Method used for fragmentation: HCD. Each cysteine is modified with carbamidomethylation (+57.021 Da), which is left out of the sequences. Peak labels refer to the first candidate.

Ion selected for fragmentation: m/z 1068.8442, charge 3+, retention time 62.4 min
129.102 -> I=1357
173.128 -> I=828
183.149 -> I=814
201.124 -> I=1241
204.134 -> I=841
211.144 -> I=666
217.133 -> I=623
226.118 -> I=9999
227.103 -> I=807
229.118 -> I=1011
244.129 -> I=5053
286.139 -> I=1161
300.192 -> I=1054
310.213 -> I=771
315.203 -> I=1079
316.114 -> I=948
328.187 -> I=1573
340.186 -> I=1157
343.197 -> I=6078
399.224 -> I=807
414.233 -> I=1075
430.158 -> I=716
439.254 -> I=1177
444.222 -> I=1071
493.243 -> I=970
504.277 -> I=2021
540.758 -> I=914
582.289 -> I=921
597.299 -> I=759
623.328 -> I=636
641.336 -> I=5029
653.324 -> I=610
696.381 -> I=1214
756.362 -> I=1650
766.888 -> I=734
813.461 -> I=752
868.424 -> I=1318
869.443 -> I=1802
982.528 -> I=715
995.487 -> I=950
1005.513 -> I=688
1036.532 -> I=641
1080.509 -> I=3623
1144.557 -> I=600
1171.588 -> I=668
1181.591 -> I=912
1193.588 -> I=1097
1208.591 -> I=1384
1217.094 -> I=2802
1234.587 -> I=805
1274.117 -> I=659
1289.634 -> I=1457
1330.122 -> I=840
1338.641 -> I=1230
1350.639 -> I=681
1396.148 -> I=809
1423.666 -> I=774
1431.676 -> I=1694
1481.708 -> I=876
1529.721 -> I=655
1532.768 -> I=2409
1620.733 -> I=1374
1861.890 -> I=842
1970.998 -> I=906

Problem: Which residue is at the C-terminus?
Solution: Lysine, K.

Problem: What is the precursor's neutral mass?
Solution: Mass (neutral) 3203.511 Da, computed as (m/z − 1.00728) × 3.

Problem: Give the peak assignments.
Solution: 204.134 [y2], 504.277 [y5], 641.336 [y6], 756.362 [y7], 869.443 [y8], 982.528 [y9], 1289.634 [y11], 1620.733 [y14], 1861.890 [y16], 995.487 [y18++], 1217.094 [y22++], 1274.117 [y23++], 1338.641 [y24++], 1396.148 [y25++], 1431.676 [y26++], 244.129 [b2], 343.197 [b3], 414.233 [b4], 1529.721 [b28++], 129.102 [y1-H2O], 623.328 [y6-H2O], 1208.591 [y22-NH3++], 1330.122 [y24-NH3++], 226.118 [b2-H2O], 315.203 [a3], 201.124 [internal LD-CO], 229.118 [internal LD], 286.139 [internal VAD], 316.114 [internal ADE], 399.224 [internal LVAD], 430.158 [internal ADEN], 444.222 [internal PFAQ]

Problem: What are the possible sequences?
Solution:
* (carb)-SLVADENPFAQGALKSEDCFILDHGKDGK (near certain)

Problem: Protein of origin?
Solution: Gelsolin (GSN, P06396), residues 313 to 341.

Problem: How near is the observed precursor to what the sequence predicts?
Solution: With a calculated m/z of 1068.8471, the error comes to -2.7 ppm.

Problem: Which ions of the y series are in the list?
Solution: y2, y5, y6, y7, y8, y9, y11, y14, y16, y18, y22, y23, y24, y25 and y26.

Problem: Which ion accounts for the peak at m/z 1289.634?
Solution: The ion at m/z 1289.634 is y11, corresponding to the last 11 residues (CFILDHGKDGK), charge 1+.